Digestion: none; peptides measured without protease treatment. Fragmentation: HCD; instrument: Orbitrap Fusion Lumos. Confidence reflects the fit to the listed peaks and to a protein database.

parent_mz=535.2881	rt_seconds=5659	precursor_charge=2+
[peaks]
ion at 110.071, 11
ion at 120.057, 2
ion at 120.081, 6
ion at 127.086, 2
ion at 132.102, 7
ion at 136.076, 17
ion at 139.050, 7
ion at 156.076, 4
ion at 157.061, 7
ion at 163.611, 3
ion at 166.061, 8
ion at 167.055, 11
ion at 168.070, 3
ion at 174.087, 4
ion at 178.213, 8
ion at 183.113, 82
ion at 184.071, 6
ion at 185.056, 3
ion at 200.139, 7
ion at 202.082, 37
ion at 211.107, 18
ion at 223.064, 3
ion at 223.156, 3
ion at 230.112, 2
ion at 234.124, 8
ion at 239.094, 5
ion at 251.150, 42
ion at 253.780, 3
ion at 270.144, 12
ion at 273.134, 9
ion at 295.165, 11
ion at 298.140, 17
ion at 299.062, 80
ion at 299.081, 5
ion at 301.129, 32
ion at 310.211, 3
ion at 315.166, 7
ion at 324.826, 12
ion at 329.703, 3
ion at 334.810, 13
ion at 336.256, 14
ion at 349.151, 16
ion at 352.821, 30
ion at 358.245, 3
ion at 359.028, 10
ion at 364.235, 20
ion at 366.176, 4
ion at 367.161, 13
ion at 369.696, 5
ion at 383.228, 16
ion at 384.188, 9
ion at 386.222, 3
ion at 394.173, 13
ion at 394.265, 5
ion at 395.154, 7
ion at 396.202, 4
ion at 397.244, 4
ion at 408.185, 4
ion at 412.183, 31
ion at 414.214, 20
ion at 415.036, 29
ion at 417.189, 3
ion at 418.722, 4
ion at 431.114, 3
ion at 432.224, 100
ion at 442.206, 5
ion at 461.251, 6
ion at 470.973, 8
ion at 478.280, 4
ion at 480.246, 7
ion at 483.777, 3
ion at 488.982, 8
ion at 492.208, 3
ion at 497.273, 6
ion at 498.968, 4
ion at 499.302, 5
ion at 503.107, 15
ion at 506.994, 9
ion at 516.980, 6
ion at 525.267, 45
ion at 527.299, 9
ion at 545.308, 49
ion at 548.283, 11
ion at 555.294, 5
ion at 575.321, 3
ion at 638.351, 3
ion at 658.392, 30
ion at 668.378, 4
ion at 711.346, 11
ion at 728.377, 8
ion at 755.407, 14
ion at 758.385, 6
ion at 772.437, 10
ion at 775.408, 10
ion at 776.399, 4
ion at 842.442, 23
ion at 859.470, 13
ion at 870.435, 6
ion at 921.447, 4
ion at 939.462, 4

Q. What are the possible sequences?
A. (-17.03)-QVSNLIHYL
Assignment confidence: very strong, 99%

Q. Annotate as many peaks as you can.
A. 110.071 = H immonium | 132.102 = y1 | 136.076 = Y immonium | 174.087 = SN-CO internal | 183.113 = a2 | 184.071 = SN-H2O internal | 202.082 = SN internal | 211.107 = b2 | 223.156 = IH-CO internal | 251.150 = IH internal | 270.144 = a3 | 273.134 = HY-CO internal | 295.165 = y2 | 298.140 = b3 | 301.129 = HY internal | 315.166 = SNL internal | 329.703 = y5 2+ | 364.235 = LIH internal | 384.188 = a4 | 394.173 = b4-H2O | 395.154 = b4-NH3 | 412.183 = b4 | 414.214 = y3-H2O | 432.224 = y3 | 478.280 = NLIH internal | 497.273 = a5 | 525.267 = b5 | 527.299 = y4-H2O | 545.308 = y4 | 638.351 = b6 | 658.392 = y5 | 755.407 = y6-NH3 | 758.385 = b7-NH3 | 772.437 = y6 | 775.408 = b7 | 842.442 = y7-NH3 | 859.470 = y7 | 921.447 = b8-NH3

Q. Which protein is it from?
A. Neutral cholesterol ester hydrolase 1 (NCEH1, Q6PIU2), residues 45 to 53.